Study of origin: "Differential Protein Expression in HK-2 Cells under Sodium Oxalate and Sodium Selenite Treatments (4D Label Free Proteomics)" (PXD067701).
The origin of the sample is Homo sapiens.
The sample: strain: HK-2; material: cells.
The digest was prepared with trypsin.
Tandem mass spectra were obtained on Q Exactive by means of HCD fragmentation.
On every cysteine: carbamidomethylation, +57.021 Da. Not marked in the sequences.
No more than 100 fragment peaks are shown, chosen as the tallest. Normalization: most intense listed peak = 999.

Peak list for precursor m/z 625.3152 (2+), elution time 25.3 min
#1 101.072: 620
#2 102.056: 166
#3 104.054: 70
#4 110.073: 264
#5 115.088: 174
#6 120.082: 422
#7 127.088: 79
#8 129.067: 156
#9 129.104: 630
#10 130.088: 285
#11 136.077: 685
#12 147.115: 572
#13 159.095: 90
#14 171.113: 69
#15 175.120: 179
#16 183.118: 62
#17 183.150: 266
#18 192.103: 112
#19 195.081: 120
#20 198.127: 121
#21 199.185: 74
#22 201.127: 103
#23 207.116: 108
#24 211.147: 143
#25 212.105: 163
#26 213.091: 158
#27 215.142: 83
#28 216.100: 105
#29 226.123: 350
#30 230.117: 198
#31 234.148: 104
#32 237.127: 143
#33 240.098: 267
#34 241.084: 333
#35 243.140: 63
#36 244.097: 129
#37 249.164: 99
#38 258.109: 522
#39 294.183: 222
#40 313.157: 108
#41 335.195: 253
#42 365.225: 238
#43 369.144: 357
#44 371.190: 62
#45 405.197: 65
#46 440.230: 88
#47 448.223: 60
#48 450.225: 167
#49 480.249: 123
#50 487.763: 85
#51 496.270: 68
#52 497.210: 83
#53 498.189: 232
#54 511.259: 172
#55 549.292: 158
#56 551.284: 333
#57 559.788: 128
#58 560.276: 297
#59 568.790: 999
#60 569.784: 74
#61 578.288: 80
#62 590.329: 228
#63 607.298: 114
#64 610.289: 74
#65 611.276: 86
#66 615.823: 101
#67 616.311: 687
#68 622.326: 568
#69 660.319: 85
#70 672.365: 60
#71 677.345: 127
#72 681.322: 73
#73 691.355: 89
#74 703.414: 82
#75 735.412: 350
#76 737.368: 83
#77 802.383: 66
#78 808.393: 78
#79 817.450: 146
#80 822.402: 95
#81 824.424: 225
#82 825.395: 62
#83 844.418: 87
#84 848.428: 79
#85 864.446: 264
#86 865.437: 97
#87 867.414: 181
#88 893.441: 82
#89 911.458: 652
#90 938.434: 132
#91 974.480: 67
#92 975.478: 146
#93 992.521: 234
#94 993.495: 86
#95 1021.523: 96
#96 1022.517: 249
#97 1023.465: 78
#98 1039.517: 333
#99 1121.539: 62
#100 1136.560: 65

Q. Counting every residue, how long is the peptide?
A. 11 residues long.

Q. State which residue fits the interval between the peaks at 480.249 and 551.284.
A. The difference is 71.035, which corresponds to alanine (A), residue mass 71.037.

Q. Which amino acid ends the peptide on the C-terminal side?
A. K = lysine.

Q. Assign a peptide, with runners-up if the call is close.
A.
1. QEQELAADAFK - firm, 99%

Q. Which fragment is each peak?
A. 101.072 -> a1, 102.056 -> imm(E), 120.082 -> imm(F), 129.104 -> y1-18, 130.088 -> y1-17, 147.115 -> y1, 230.117 -> a2, 240.098 -> b2-18, 241.084 -> b2-17, 258.109 -> b2, 294.183 -> y2, 365.225 -> y3, 369.144 -> b3-17, 480.249 -> y4, 487.763 -> y9-18(2+), 497.210 -> b4-18, 498.189 -> b4-17, 551.284 -> y5, 610.289 -> b5-18, 611.276 -> b5-17, 616.311 -> parent-18(2+), 622.326 -> y6, 681.322 -> b6-18, 735.412 -> y7, 864.446 -> y8, 938.434 -> b9-18, 974.480 -> y9-18, 975.478 -> y9-17, 992.521 -> y9, 1121.539 -> y10

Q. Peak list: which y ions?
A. y1, y2, y3, y4, y5, y6, y7, y8, y9 and y10.

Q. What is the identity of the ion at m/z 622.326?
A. Ion: y6. m/z: 622.326. Corresponds to the last 6 residues (AADAFK), charge 1+.

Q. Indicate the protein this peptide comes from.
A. Glucosidase 2 subunit beta (PRKCSH, P14314), residues 209 to 219.